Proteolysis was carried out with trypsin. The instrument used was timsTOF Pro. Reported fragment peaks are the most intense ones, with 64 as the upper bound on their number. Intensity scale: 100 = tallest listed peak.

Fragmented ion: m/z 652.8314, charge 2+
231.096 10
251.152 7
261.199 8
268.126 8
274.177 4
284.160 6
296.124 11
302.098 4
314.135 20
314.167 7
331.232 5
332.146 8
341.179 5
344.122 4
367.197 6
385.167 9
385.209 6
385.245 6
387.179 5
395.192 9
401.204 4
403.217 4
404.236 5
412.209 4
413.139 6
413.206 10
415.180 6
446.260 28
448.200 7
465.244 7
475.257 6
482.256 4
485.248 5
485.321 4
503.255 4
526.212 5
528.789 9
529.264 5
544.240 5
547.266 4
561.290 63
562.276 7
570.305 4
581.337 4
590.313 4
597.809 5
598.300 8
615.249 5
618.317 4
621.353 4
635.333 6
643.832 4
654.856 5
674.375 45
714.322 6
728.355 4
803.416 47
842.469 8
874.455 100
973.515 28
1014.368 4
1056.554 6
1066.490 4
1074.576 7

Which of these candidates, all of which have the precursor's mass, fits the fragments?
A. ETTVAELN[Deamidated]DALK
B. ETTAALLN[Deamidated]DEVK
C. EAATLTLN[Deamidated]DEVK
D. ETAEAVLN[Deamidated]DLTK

A
Matched b and y ions per candidate: 10 for A, 4 for B, 0 for C and 2 for D.

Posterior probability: 99%
Peaks accounted for:
331.232,y3
446.260,y4
561.290,y5
674.375,y6
803.416,y7
874.455,y8
973.515,y9
1074.576,y10
231.096,b2
332.146,b3
1056.554,y10-H2O
528.789,y10-H2O++
529.264,y10-NH3++
314.135,b3-H2O
413.206,b4-H2O
643.832,precursor-H2O++
302.098,int(N[Deamidated]DA)
401.204,int(TVAE)
415.180,int(LN[Deamidated]DA)